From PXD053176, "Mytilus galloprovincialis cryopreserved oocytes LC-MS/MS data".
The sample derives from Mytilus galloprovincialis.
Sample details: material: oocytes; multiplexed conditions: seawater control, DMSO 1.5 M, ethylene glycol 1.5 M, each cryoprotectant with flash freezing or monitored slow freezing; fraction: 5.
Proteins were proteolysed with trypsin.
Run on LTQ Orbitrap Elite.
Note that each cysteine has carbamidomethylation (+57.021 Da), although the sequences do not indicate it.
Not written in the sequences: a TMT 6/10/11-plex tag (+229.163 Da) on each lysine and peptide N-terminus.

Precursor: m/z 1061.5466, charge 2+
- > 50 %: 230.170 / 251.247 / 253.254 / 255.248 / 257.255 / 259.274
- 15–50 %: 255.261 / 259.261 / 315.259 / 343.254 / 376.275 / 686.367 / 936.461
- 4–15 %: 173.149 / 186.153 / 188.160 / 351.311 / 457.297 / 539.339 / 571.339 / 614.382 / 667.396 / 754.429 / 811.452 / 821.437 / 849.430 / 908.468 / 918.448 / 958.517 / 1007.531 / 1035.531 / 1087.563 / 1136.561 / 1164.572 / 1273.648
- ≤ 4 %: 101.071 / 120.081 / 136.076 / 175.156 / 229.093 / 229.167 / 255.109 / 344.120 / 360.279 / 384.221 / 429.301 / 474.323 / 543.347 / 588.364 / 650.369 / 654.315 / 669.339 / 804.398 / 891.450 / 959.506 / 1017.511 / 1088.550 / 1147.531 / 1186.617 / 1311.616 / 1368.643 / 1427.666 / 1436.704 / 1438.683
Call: LNNDYSVEFGSQYK 99%
Molecular formula: C90[13C]8H146N20[15N]2O30; Precursor error: +0.1 ppm; Share of listed intensity explained: 43%; Bond coverage: 13 of 13; Neutral mass: 2121.079 Da; Residues the ladder does not order: none
Fragment assignments:
mz,ion
101.07,imm(Q)
120.08,imm(F)
136.08,imm(Y)
230.17,tag ion
315.26,a1
343.25,b1
344.12,int(NND)
376.28,y1
429.30,a2
457.30,b2
539.34,y2
543.35,a3
571.34,b3
650.37,y3-NH3
667.40,y3
669.34,b4-NH3
686.37,b4
754.43,y4
811.45,y5
821.44,a5
849.43,b5
908.47,a6
918.45,b6-H2O
936.46,b6
958.52,y6
1007.53,a7
1017.51,b7-H2O
1035.53,b7
1087.56,y7
1164.57,b8